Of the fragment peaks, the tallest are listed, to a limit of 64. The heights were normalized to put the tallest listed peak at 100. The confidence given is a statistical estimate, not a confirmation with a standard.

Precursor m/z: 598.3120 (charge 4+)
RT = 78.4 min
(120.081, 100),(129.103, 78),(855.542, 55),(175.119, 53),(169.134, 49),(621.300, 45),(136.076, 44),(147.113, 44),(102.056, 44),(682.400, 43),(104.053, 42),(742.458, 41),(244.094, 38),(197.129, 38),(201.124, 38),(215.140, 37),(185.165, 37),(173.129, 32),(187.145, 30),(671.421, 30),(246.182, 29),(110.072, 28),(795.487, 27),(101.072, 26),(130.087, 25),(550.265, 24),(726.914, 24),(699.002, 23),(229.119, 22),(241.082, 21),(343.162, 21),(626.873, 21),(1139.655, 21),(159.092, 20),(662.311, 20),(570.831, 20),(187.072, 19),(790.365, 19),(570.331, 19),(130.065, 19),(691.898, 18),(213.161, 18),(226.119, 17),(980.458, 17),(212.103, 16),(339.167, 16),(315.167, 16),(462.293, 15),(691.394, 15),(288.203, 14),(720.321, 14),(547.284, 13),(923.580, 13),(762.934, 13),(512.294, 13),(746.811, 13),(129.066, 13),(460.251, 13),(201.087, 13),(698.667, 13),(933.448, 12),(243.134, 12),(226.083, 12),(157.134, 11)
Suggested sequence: [Gln->pyro-Glu]-QDLPNAMNAAEITDKLGLHSLR, probability 0.90
Chemical formula: C102H168N30O34S
Calculated mass: 2389.2060 Da
Mass error: +5.4 ppm
Precursor neutral mass: 2389.219 Da
Order not shown by the fragments: Q1-A9, T13-D14, G17-L18, H19-S20
Peak identities: 101.072: imm. Q, 102.056: imm. E, 104.053: imm. M, 110.072: imm. H, 175.119: y1, 288.203: y2, 462.293: y8^2+, 512.294: y4, 570.331: y10^2+, 570.831: y10^2+ 13C, 626.873: y11^2+, 682.400: y6, 691.394: y12^2+, 691.898: y12^2+ 13C, 726.914: y13^2+, 795.487: y7, 923.580: y8, 1139.655: y10

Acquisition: The biological source of the sample is Homo sapiens. Recorded for this sample: material: kidney tissue; method: LC-MS/MS, Q Exactive HF. Proteins were proteolysed with trypsin. Fragmentation technique: HCD.